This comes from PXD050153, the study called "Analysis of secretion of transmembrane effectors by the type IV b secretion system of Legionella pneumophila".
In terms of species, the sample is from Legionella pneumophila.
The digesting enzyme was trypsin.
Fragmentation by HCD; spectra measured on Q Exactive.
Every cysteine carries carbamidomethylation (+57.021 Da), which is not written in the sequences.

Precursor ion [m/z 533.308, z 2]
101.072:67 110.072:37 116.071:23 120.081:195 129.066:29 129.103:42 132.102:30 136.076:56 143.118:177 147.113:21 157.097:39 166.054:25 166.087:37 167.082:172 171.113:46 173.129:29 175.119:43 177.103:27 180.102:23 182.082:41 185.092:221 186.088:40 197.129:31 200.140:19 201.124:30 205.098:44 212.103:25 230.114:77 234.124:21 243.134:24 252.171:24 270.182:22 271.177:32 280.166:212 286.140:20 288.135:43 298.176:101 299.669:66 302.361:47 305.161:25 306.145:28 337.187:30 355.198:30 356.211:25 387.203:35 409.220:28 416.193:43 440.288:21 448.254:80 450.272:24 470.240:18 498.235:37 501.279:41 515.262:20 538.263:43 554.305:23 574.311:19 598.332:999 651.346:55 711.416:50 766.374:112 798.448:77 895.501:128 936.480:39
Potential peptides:
  GIPSIPGATPR	very high, 99%
Formula: C47H80N14O14; Calculated monoisotopic mass: 1064.5978 Da; Explained intensity: 66%; Observed mass: 1064.601 Da; Cleavage: one end was not made by the enzyme
Peaks accounted for: internal GA-CO = 101.072 | internal GA = 129.066 | a2 = 143.118 | internal PS-CO = 157.097 | internal PS-H2O = 167.082 | b2 = 171.113 | internal SI-CO = 173.129 | y1 = 175.119 | internal PS = 185.092 | internal SI = 201.124 | internal GAT-H2O = 212.103 | internal GAT = 230.114 | internal IPS-H2O = 280.166 | internal IPS = 298.176 | y6 2+ = 299.669 | b4-H2O = 337.187 | b4 = 355.198 | y7 2+ = 356.211 | y9 2+ = 448.254 | b5-H2O = 450.272 | y5 = 501.279 | y6 = 598.332 | y7 = 711.416 | y8 = 798.448 | y9 = 895.501